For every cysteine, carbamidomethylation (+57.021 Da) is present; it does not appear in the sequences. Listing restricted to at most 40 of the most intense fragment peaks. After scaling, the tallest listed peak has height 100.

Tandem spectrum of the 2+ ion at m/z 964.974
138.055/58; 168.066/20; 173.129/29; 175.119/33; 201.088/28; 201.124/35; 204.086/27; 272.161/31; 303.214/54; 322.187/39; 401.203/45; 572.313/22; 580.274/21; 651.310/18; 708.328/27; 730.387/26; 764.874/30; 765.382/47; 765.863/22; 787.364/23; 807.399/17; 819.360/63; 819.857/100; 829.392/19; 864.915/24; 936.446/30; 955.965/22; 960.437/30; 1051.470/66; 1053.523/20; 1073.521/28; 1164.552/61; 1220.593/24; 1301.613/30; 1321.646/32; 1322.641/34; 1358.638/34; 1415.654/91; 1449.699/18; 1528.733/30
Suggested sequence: SLAELGGHLDQ(+0.98)QVEEFR - 95%
Mods: deamidation on Q11 | Chemical formula: C83H129N23O30 | Monoisotopic mass: 1927.9276 Da | Backbone bonds with an ion: 13 of 16 | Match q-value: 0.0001 | Order not fixed by the main ion series: S1-L2, Q12-V13
Ion assignments: 173.13: a2+ | 175.12: y1+ | 201.09: int(AE) | 201.12: b2+ | 272.16: b3+ | 322.19: y2+ | 401.20: b4+ | 580.27: y4+ | 651.31: y10++ | 708.33: y12++ | 764.87: y13++ | 765.38: b8+ | 807.40: y6+ | 829.39: y14++ | 864.92: y15++ | 936.45: y7+ | 955.97: p-H2O++ | 1051.47: y8+ | 1164.55: y9+ | 1301.61: y10+ | 1358.64: y11+ | 1415.65: y12+ | 1528.73: y13+

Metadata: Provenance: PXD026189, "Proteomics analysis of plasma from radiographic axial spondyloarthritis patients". organism=Homo sapiens. Proteins were subjected to digestion with trypsin. Spectra from Q Exactive HF.